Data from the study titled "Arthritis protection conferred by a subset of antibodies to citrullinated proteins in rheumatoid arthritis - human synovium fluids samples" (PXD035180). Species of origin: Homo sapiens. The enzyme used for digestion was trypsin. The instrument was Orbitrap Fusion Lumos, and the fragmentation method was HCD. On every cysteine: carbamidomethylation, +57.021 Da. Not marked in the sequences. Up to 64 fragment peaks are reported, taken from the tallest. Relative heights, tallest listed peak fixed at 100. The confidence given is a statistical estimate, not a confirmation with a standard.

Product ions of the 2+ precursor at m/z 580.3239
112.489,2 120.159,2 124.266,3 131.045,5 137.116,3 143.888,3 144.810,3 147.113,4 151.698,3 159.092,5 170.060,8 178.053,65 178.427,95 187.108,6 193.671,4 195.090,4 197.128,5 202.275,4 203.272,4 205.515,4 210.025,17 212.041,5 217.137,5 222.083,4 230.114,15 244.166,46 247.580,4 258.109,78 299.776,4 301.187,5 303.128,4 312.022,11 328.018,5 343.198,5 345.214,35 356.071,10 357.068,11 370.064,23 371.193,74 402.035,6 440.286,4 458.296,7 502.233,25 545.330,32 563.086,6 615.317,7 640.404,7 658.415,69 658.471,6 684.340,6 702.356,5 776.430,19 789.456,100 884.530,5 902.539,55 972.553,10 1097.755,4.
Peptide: (+43.01)-DVLMISLTPK
Posterior probability: 0.85
Chemical formula: C51H90N12O16S | Precursor error: +1.2 ppm | Matched intensity: 60% | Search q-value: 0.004 | Precursor neutral mass: 1158.633 Da
Peak annotations: 131.045 a1, 147.113 y1, 230.114 a2, 244.166 y2, 258.109 b2, 343.198 a3, 345.214 y3, 371.193 b3, 440.286 y4-H2O, 458.296 y4, 502.233 b4, 545.330 y5, 615.317 b5, 640.404 y6-H2O, 658.415 y6, 684.340 b6-H2O, 702.356 b6, 789.456 y7, 884.530 y8-H2O, 902.539 y8